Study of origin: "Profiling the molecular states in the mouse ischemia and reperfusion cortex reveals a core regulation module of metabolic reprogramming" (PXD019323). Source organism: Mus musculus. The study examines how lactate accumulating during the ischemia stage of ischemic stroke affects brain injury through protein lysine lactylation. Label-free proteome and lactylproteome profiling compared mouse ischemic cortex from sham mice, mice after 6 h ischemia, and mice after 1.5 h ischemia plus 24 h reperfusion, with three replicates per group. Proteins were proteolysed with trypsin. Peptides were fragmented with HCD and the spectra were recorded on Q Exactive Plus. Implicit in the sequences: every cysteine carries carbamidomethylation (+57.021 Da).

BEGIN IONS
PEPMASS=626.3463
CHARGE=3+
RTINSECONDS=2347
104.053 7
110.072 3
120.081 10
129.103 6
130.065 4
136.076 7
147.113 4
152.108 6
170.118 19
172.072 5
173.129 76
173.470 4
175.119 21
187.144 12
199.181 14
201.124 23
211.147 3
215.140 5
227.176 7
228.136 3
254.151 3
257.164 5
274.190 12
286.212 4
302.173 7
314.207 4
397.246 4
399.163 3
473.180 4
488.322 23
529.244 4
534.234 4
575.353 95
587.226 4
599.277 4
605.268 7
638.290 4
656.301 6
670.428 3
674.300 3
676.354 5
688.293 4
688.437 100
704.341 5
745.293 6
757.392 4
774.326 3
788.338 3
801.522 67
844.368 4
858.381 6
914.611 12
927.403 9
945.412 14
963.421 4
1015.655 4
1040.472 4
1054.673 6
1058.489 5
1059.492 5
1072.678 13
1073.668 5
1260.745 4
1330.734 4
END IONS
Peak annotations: y(5) 688.44, y(4) 575.35, a(2) 173.13, y(6) 801.52, b(2) 201.12, y(3) 488.32, y(1) 175.12, b(12)-H2O 945.41, int LL-CO 199.18, y(9) 1072.68, y(7) 914.61, y(2) 274.19, int TL-CO 187.14, int LL 227.18, M immonium 104.05, int SK[+86.0368] 302.17, y(9)-H2O 1054.67, b(9)-H2O 656.30, b(13)-H2O isotope 1059.49, y(2)-NH3 257.16, int TL 215.14, b(13)-H2O 1058.49, int GGG 172.07, y(11) 1260.75, y(8) 1015.66, int K[+86.0368]V 314.21, int K[+86.0368]V-CO 286.21, b(11)-H2O 844.37, b(8)-H2O 599.28, y(12)-NH3 1330.73, b(12) 963.42, int LGG 228.14, y(5)-H2O 670.43
Candidate: SLGGGTGSGMGTLLISK[+86.0368]VR (0.90)
Theoretical neutral mass: 1876.0088 Da | Error: +4.4 ppm | Bonds covered: 11 of 18 | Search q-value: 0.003 | From protein: Tubulin beta-3 chain (Tubb3, Q9ERD7) | Residues: 138-156 | Termini: one end was not made by the enzyme